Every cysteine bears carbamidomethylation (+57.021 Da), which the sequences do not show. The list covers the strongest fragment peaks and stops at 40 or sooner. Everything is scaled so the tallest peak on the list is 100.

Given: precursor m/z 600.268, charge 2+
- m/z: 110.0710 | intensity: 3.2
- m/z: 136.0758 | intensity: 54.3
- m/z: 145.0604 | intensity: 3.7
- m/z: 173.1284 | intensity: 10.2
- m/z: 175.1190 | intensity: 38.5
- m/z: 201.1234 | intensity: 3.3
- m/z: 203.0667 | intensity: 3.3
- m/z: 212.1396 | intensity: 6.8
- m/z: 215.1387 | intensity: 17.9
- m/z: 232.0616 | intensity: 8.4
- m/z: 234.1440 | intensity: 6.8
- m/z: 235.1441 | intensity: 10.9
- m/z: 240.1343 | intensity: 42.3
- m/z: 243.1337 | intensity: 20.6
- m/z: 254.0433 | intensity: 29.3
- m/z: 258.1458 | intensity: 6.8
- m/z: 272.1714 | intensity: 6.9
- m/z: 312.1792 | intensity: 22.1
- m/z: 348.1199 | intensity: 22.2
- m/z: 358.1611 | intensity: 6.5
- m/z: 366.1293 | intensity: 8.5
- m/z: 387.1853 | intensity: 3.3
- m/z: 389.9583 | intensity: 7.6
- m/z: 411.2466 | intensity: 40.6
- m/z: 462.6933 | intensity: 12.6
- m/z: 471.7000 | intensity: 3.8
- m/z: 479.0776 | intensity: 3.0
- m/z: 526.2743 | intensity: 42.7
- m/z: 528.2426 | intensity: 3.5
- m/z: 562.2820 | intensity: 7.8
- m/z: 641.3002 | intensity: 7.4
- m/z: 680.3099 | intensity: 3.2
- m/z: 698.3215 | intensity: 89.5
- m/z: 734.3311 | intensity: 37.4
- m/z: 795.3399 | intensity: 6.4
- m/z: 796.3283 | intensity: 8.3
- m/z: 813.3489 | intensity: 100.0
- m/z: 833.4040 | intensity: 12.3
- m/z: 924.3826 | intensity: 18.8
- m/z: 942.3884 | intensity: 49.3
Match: GSLEDGDDVHR
Confidence: firm
Runners-up: n/a
Modified residues: none | Elemental formula: C47H74N16O21 | Theoretical neutral mass: 1198.5214 Da | Backbone bonds with an ion: 9 of 10 | Order not fixed by the main ion series: G1-S2
Ion assignments: 175.1190 y_1; 312.1792 y_2; 411.2466 y_3; 526.2743 y_4; 641.3002 y_5; 698.3215 y_6; 813.3489 y_7; 942.3884 y_8; 471.7000 y_8²⁺; 528.2426 y_9²⁺; 145.0604 b_2; 258.1458 b_3; 387.1853 b_4; 680.3099 y_6-H2O; 795.3399 y_7-H2O; 796.3283 y_7-NH3; 924.3826 y_8-H2O; 462.6933 y_8-H2O²⁺; 240.1343 b_3-H2O; 173.1284 int SL-CO; 201.1234 int SL; 215.1387 int LE-CO; 243.1337 int LE; 358.1611 int LED; 110.0710 imm. H

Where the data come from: Sample source (organism): Homo sapiens. Ions fragmented via HCD.